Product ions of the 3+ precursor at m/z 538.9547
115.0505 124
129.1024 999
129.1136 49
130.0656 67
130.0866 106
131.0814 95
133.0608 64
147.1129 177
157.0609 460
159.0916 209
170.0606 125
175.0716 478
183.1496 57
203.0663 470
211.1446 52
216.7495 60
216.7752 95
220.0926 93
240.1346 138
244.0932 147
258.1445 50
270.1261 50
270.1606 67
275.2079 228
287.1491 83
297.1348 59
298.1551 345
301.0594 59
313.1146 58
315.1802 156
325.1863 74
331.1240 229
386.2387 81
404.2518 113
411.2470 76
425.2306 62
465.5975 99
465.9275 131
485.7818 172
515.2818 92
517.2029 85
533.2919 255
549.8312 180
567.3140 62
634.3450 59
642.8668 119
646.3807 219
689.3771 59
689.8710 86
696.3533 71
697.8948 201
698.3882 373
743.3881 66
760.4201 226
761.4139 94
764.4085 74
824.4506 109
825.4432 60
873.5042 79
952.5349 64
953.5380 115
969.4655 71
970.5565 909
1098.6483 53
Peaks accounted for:
147.11 → y1
275.21 → y2
404.25 → y3
533.29 → y4
646.38 → y5
760.42 → y6
873.50 → y7
970.56 → y8
485.78 → y8²⁺
1098.65 → y9
549.83 → y9²⁺
642.87 → y10²⁺
764.41 → y12²⁺
203.07 → b2
331.12 → b3
517.20 → b4
969.47 → b8
129.10 → y1-H2O
130.09 → y1-NH3
386.24 → y3-H2O
515.28 → y4-H2O
258.14 → y4-H2O²⁺
315.18 → y5-NH3²⁺
743.39 → y6-NH3
952.53 → y8-H2O
953.54 → y8-NH3
697.89 → y11-H2O²⁺
698.39 → y11-NH3²⁺
313.11 → b3-H2O
175.07 → a2
183.15 → int. PL-CO
211.14 → int. PL
244.09 → int. DQ
325.19 → int. PLN
567.31 → int. PLNLE
696.35 → int. PLNLEE
159.09 → imm(W)
Putative peptide: SDQWKPLNLEEKK
Estimated confidence: confident
Alternative assignments: none close
Modifications: none; Calculated mass: 1613.8413 Da; Cleavages seen: 12 of 12; From protein: Eukaryotic translation initiation factor 4 gamma 1 (Eif4g1, Q6NZJ6); Protein positions: 602-614

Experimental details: The origin of the sample is Mus musculus. Experimental condition: strain: NRAS-mutated mouse melanoma cells; material: cultured melanoma cells; medium: HAM F-12 with 10% fetal bovine serum; extract: anti-ARAF immunoprecipitation, on-bead tryptic digest. The protein sample was treated with trypsin for digestion. The fragmentation method was HCD, and the measurements were made on Q Exactive HF-X.